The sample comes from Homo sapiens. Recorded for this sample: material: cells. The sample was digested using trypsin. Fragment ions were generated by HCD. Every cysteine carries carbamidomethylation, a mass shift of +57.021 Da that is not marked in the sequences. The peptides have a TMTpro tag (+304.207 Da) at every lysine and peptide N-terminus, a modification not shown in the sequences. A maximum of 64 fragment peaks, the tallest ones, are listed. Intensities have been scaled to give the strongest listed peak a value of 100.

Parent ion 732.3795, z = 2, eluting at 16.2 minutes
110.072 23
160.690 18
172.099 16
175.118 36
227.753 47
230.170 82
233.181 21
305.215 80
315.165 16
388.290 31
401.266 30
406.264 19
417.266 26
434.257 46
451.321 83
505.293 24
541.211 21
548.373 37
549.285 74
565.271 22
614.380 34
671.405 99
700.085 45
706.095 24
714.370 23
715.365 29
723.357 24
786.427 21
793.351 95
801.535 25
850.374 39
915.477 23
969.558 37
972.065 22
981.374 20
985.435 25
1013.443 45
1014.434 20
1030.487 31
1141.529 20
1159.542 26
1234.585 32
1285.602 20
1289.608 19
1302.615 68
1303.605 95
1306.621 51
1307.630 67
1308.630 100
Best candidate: EDEDGYK 0.99
Chemical formula: C51[13C]14H100N10[15N]4O23
Theoretical neutral mass: 1462.7437 Da
Precursor mass error: +0.5 ppm
Backbone bonds with an ion: 6 of 6
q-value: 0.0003
Organism: Homo sapiens
Neutral mass: 1462.744 Da
Interpreted peaks:
451.321,y1
614.380,y2
671.405,y3
786.427,y4
915.477,y5
1030.487,y6
434.257,b1
549.285,b2
793.351,b4
850.374,b5
1013.443,b6
406.264,a1
305.215,whole tag